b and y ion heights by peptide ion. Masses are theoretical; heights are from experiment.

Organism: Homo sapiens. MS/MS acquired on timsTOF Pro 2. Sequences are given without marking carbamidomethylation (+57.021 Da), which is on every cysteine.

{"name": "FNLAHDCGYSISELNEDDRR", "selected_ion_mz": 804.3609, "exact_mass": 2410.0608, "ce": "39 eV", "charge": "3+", "masses": [804.362, 804.359, 857.378, 983.418, 915.378, 777.363, 983.421, 698.326, 446.247, 583.299, 446.240, 375.203, 1246.602, 1018.940, 914.892, 561.274, 583.240, 1133.518, 683.298, 1132.503, 858.356, 623.805], "heights": [100, 80, 33, 31, 31, 27, 27, 25, 25, 25, 24, 23, 20, 19, 18, 17, 17, 15, 13, 10, 8, 4], "ann": ["b14++", "y6+", "y14++", "b17++", "b8+", "y13++", "y16++", "b6+", "y3+", "b5+", "b4+", "b3+", "y10+", "y17++", "y15++", "y4+", "b10++", "y9+", "b12++", "y19++", "b7+", "y10++"]}

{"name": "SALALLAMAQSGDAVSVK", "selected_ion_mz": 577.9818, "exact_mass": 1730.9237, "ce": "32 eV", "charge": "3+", "masses": [333.213, 343.198, 445.733, 640.403, 787.435, 456.282, 961.495, 675.367, 842.480, 771.443, 890.458, 762.399, 1092.535], "heights": [100, 77, 71, 68, 62, 55, 49, 44, 43, 39, 39, 39, 25], "ann": ["y3+", "b4+", "y9++", "b7+", "y16++", "b5+", "y10+", "y7+", "b9+", "b8+", "y9+", "y8+", "y11+"]}

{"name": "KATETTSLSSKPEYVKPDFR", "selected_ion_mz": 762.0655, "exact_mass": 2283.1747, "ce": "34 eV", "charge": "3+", "masses": [826.936, 1078.547, 1150.589, 430.230, 919.473, 875.965, 680.851, 534.267, 575.798, 982.005, 662.362, 322.187, 719.357, 761.430, 832.441, 762.383, 924.494, 1043.029, 1006.505], "heights": [100, 87, 85, 84, 76, 76, 65, 62, 59, 59, 57, 53, 50, 48, 46, 45, 42, 31, 5], "ann": ["y14++", "y19++", "y9+", "b4+", "b9+", "b16++", "b13++", "y4+", "y9++", "b18++", "y5+", "y2+", "b7+", "y6+", "b8+", "b14++", "y7+", "y18++", "b10+"]}

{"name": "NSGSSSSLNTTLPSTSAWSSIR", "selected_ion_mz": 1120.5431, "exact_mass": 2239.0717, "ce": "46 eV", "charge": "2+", "masses": [462.267, 834.359, 346.136, 720.316, 1091.548, 806.416, 1149.538, 433.168], "heights": [100, 85, 85, 67, 63, 57, 43, 28], "ann": ["y4+", "b9+", "b4+", "b8+", "y10+", "y7+", "b12+", "b5+"]}

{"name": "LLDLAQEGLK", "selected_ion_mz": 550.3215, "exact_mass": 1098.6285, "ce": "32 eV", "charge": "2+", "masses": [873.468, 574.320, 986.552, 227.175, 317.218, 840.446, 526.324], "heights": [100, 20, 19, 17, 16, 11, 9], "ann": ["y8+", "y5+", "y9+", "b2+", "y3+", "b8+", "b5+"]}

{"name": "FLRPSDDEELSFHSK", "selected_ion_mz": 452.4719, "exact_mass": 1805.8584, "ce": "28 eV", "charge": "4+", "masses": [234.145, 605.304, 303.156, 417.261, 371.204, 261.160, 1089.485, 480.725, 847.431, 976.473, 518.272, 831.400, 716.373, 718.388, 601.346, 1091.500, 787.368, 960.442], "heights": [100, 90, 82, 73, 60, 57, 56, 52, 48, 47, 47, 45, 41, 37, 34, 28, 27, 7], "ann": ["y2+", "y5+", "y5++", "b3+", "y3+", "b2+", "b9+", "b8++", "y7+", "y8+", "y4+", "b7+", "b6+", "y6+", "b5+", "y9+", "b13++", "b8+"]}

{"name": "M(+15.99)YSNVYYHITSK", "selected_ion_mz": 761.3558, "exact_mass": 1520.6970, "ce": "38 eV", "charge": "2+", "masses": [911.462, 311.106, 748.399, 1124.573, 398.138, 1010.531, 611.249, 774.313, 585.336, 1211.605], "heights": [100, 94, 72, 65, 62, 59, 50, 42, 42, 28], "ann": ["y7+", "b2+", "y6+", "y9+", "b3+", "y8+", "b5+", "b6+", "y5+", "y10+"]}

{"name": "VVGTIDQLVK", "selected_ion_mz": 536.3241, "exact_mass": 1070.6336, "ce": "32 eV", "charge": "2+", "masses": [873.504, 602.351, 972.572, 487.324, 359.265, 715.435, 470.297, 199.144, 816.483, 256.166, 246.181, 357.213, 585.324, 826.467, 713.383, 925.535], "heights": [100, 21, 20, 16, 16, 12, 12, 8, 6, 5, 5, 4, 4, 3, 3, 2], "ann": ["y8+", "y5+", "y9+", "y4+", "y3+", "y6+", "b5+", "b2+", "y7+", "b3+", "y2+", "b4+", "b6+", "b8+", "b7+", "b9+"]}

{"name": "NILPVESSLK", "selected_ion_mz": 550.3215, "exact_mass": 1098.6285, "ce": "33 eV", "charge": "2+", "masses": [759.425, 872.509, 563.304, 434.261, 347.229, 260.197, 341.218, 662.372], "heights": [100, 40, 31, 28, 15, 12, 11, 9], "ann": ["y7+", "y8+", "y5+", "y4+", "y3+", "y2+", "b3+", "y6+"]}

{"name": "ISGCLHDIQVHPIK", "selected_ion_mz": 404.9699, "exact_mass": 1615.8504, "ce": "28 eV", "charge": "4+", "masses": [357.250, 708.874, 543.806, 593.377, 600.348, 834.520, 680.364, 679.338, 949.547, 783.345, 721.436, 668.318, 494.309, 1086.605], "heights": [100, 71, 68, 64, 58, 49, 43, 42, 40, 38, 33, 25, 25, 21], "ann": ["y3+", "y12++", "y9++", "y5+", "y10++", "y7+", "y11++", "b12++", "y8+", "b7+", "y6+", "b6+", "y4+", "y9+"]}

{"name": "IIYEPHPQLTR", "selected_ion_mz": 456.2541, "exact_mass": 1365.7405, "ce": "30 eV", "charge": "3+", "masses": [614.362, 848.474, 570.793, 424.741, 751.421, 517.309, 977.516, 627.336, 227.175, 389.251, 376.214, 489.262, 978.504], "heights": [100, 40, 35, 34, 24, 21, 19, 19, 18, 17, 17, 14, 8], "ann": ["y5+", "y7+", "y9++", "y7++", "y6+", "y4+", "y8+", "y10++", "b2+", "y3+", "y6++", "y8++", "b8+"]}

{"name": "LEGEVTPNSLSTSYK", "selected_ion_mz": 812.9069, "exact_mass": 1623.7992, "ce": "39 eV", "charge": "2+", "masses": [996.500, 498.256, 429.198, 629.314, 528.266, 300.155, 243.134, 310.176, 585.288, 698.372, 785.404, 899.447, 1097.547, 397.208, 1325.658, 1040.526, 1196.616, 1382.680, 726.367], "heights": [100, 87, 83, 70, 53, 33, 31, 28, 26, 24, 21, 20, 18, 18, 16, 13, 11, 11, 5], "ann": ["y9+", "y4+", "b4+", "b6+", "b5+", "b3+", "b2+", "y2+", "y5+", "y6+", "y7+", "y8+", "y10+", "y3+", "y12+", "b10+", "y11+", "y13+", "b7+"]}

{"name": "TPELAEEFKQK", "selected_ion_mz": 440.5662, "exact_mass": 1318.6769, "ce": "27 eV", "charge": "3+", "masses": [496.774, 199.108, 917.425, 808.420, 275.171, 679.377, 1121.584, 550.335, 512.271, 879.457, 403.266], "heights": [100, 59, 56, 50, 50, 45, 43, 42, 40, 38, 11], "ann": ["y8++", "b2+", "b8+", "y6+", "y2+", "y5+", "y9+", "y4+", "b5+", "y7+", "y3+"]}